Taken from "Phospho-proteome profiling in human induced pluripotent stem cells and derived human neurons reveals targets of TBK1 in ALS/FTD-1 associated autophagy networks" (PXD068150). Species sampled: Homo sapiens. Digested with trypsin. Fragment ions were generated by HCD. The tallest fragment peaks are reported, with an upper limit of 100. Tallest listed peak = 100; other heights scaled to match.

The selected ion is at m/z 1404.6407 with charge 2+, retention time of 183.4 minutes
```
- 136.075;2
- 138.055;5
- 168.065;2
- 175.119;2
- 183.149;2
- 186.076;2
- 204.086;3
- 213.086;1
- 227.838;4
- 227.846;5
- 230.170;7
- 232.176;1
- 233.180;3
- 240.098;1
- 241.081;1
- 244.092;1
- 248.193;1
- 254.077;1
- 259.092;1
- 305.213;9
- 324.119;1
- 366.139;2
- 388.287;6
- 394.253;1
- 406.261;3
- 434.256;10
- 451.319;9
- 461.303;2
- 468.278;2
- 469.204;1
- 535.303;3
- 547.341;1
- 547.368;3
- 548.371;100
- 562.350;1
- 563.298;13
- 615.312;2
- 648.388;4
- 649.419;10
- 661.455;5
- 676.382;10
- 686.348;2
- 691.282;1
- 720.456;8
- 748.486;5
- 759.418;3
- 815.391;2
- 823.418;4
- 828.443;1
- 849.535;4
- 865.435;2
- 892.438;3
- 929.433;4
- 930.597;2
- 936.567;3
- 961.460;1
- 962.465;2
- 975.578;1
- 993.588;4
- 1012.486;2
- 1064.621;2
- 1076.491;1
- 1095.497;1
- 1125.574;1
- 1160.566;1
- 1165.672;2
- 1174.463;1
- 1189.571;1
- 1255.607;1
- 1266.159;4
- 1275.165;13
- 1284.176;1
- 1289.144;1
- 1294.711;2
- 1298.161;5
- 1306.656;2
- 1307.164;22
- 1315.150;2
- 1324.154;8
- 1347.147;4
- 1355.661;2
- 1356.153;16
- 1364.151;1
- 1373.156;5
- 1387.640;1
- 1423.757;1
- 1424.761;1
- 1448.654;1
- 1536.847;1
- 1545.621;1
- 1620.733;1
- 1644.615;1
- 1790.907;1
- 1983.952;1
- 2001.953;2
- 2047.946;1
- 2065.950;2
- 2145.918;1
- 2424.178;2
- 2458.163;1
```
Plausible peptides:
1. (tmtpro)-EELM(ox)S(ph)S(ph)DLEETAGSTSIPK(tmtpro) [99%]
Elemental formula: C99[13C]14H190N22[15N]4O49P2S
Calculated mass: 2807.2722 Da
Precursor error: -1.9 ppm
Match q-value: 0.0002
Protein match: Nucleolar protein 56 (NOP56, O00567)
Precursor neutral mass: 2807.267 Da
Explained peaks: 451.32 = y1 | 548.37 = y2 | 661.46 = y3 | 748.49 = y4 | 849.54 = y5 | 936.57 = y6 | 993.59 = y7 | 1064.62 = y8 | 1165.67 = y9 | 1294.71 = y10 | 1423.76 = y11 | 1536.85 = y12 | 434.26 = b1 | 563.30 = b2 | 676.38 = b3 | 823.42 = b4 | 975.58 = y7-H2O | 759.42 = b4-CH4SO | 892.44 = b5-H3PO4 | 1174.46 = b7-H3PO4 | 1545.62 = b10-H3PO4 | 406.26 = a1 | 535.30 = a2 | 648.39 = a3 | 1355.66 = precursor-H3PO4++ | 241.08 = EE-H2O internal | 259.09 = EE internal | 305.21 = tag ion | 1424.76 = y11 isotope